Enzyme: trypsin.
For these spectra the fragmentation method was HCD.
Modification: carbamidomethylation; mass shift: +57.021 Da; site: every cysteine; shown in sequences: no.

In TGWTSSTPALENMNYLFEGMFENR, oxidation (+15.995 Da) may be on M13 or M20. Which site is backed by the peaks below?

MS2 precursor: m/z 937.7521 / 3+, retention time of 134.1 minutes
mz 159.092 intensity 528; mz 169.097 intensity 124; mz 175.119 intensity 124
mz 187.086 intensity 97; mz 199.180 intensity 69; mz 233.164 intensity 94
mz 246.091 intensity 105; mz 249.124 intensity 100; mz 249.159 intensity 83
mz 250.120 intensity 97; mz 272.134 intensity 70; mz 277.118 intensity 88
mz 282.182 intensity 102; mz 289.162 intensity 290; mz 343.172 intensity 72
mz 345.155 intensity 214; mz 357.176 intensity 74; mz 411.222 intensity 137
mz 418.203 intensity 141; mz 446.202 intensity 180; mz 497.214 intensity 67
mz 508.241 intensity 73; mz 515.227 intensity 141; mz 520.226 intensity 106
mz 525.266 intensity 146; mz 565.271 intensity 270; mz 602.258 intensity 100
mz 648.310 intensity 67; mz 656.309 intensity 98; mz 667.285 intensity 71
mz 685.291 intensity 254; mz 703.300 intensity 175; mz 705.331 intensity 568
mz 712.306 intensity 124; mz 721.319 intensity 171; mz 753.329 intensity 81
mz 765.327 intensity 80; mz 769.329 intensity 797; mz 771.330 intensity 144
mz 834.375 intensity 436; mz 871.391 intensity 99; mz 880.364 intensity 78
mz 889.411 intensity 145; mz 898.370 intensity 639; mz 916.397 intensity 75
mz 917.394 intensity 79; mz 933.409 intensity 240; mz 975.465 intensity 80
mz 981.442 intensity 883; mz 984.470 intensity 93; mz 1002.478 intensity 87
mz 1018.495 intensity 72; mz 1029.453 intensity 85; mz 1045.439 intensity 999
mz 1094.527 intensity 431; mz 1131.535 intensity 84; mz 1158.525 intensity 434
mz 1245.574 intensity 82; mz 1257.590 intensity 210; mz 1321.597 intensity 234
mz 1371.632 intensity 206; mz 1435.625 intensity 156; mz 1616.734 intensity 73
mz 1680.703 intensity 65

Ion(s) y6 at 769.329, y7 at 898.370 and y8 at 1045.439: match for M20, no match for M13. The location is M20: TGWTSSTPALENMNYLFEGM[Oxidation]FENR.

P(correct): 99%
Interpreted peaks:
* 175.119 = y1
* 289.162 = y2
* 418.203 = y3
* 565.271 = y4
* 712.306 = y5
* 769.329 = y6
* 898.370 = y7
* 1045.439 = y8
* 1158.525 = y9
* 1321.597 = y10
* 1435.625 = y11
* 1680.703 = y13
* 345.155 = b3
* 446.202 = b4
* 721.319 = b7
* 889.411 = b9
* 1002.478 = b10
* 1131.535 = b11
* 1245.574 = b12
* 272.134 = y2-NH3
* 648.310 = y5-CH4SO
* 705.331 = y6-CH4SO
* 834.375 = y7-CH4SO
* 880.364 = y7-H2O
* 981.442 = y8-CH4SO
* 1094.527 = y9-CH4SO
* 1257.590 = y10-CH4SO
* 1371.632 = y11-CH4SO
* 515.227 = b5-H2O
* 602.258 = b6-H2O
* 703.300 = b7-H2O
* 871.391 = b9-H2O
* 984.470 = b10-H2O
* 169.097 = int PA
* 246.091 = int NM
* 249.124 = int FE-CO
* 277.118 = int FE
* 282.182 = int PAL
* 357.176 = int LEN
* 411.222 = int PALE
* 525.266 = int PALEN
* 656.309 = int PALENM
* 159.092 = Imm-W